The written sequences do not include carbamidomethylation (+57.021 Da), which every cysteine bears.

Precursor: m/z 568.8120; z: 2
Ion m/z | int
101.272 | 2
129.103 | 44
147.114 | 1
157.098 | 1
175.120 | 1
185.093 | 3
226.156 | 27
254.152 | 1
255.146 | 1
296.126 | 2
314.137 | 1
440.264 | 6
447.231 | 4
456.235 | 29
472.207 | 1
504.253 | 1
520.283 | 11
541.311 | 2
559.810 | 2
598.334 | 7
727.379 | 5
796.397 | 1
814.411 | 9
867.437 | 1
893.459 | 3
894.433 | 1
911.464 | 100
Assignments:
157.098: int(PS-CO)
175.120: y1
185.093: int(PS)
226.156: b2
255.146: y2-NH3
296.126: int(PSE-H2O)
314.137: int(PSE)
440.264: y4
447.231: y9-H2O^2
456.235: y9^2
472.207: int(PSEGT)
520.283: y10^2
541.311: y5
559.810: precursor-H2O^2
598.334: y6
727.379: y7
796.397: y8-H2O
814.411: y8
893.459: y9-H2O
894.433: y9-NH3
911.464: y9
Best match: PKPSEGTPAPR, 99%
Mods: none
Share of listed intensity explained: 81%
Backbone bonds with an ion: 8 of 10
Precursor neutral mass: 1135.609 Da

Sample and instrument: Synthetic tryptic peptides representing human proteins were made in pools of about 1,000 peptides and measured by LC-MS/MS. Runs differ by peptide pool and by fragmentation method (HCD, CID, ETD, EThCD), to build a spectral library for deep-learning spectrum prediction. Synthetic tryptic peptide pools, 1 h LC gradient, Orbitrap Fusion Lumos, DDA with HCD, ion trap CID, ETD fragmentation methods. Experimental condition: run type: standard; material: synthetic tryptic peptide pool. How were the ions fragmented? By HCD. No biological sample was used; the peptides were synthesised.